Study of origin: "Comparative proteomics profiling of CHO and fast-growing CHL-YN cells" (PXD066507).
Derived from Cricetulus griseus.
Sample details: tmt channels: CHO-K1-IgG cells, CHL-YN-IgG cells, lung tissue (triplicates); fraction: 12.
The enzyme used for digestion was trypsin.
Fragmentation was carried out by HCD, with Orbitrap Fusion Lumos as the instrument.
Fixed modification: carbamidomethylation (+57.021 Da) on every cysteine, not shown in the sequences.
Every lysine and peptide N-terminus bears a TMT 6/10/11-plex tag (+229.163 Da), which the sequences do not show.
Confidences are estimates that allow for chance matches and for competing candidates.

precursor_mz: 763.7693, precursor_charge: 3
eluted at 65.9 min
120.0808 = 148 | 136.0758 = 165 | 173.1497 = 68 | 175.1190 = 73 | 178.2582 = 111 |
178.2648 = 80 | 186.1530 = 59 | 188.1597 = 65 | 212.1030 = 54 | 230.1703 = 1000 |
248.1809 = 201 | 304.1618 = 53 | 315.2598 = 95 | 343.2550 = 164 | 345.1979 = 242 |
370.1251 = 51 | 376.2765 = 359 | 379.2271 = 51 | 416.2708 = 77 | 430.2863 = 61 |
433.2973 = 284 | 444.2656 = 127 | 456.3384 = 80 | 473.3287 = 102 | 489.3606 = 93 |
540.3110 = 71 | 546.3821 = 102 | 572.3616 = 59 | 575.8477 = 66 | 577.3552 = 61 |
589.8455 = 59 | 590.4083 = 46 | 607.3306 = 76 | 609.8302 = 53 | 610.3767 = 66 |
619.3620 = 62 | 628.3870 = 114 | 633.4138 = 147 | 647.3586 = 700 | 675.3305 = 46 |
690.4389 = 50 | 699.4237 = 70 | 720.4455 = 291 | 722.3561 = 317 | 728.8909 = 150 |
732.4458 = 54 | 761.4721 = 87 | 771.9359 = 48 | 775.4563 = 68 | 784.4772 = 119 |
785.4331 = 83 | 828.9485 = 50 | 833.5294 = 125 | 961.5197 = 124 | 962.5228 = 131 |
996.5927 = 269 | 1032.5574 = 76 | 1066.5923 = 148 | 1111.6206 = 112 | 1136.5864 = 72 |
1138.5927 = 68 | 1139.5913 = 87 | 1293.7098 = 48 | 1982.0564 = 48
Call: DVYDKVDYLSSLGK 99%
Formula: C96[13C]12H172N19[15N]3O31
Calculated monoisotopic mass: 2288.2872 Da
Peaks accounted for:
120.0808 = 148 "unknown" | 136.0758 = 165 "imm. Y" | 173.1497 = 68 "unknown" | 175.1190 = 73 "unknown" | 178.2582 = 111 "unknown" |
178.2648 = 80 "unknown" | 186.1530 = 59 "unknown" | 188.1597 = 65 "unknown" | 212.1030 = 54 "unknown" | 230.1703 = 1000 "intact tag" |
248.1809 = 201 "unknown" | 304.1618 = 53 "unknown" | 315.2598 = 95 "unknown" | 343.2550 = 164 "unknown" | 345.1979 = 242 "b(1)" |
370.1251 = 51 "unknown" | 376.2765 = 359 "y(1)" | 379.2271 = 51 "unknown" | 416.2708 = 77 "a(2)" | 430.2863 = 61 "unknown" |
433.2973 = 284 "y(2)" | 444.2656 = 127 "b(2)" | 456.3384 = 80 "unknown" | 473.3287 = 102 "unknown" | 489.3606 = 93 "unknown" |
540.3110 = 71 "b(5)²⁺" | 546.3821 = 102 "y(3)" | 572.3616 = 59 "internal DKV" | 575.8477 = 66 "unknown" | 577.3552 = 61 "unknown" |
589.8455 = 59 "b(6)²⁺" | 590.4083 = 46 "unknown" | 607.3306 = 76 "b(3)" | 609.8302 = 53 "unknown" | 610.3767 = 66 "unknown" |
619.3620 = 62 "unknown" | 628.3870 = 114 "unknown" | 633.4138 = 147 "y(4)" | 647.3586 = 700 "b(7)²⁺" | 675.3305 = 46 "unknown" |
690.4389 = 50 "unknown" | 699.4237 = 70 "unknown" | 720.4455 = 291 "y(5)" | 722.3561 = 317 "b(4)" | 728.8909 = 150 "b(8)²⁺" |
732.4458 = 54 "unknown" | 761.4721 = 87 "unknown" | 771.9359 = 48 "unknown" | 775.4563 = 68 "unknown" | 784.4772 = 119 "y(10)²⁺" |
785.4331 = 83 "b(9)²⁺" | 828.9485 = 50 "b(10)²⁺" | 833.5294 = 125 "y(6)" | 961.5197 = 124 "unknown" | 962.5228 = 131 "unknown" |
996.5927 = 269 "y(7)" | 1032.5574 = 76 "unknown" | 1066.5923 = 148 "unknown" | 1111.6206 = 112 "y(8)" | 1136.5864 = 72 "unknown" |
1138.5927 = 68 "unknown" | 1139.5913 = 87 "unknown" | 1293.7098 = 48 "b(7)" | 1982.0564 = 48 "unknown"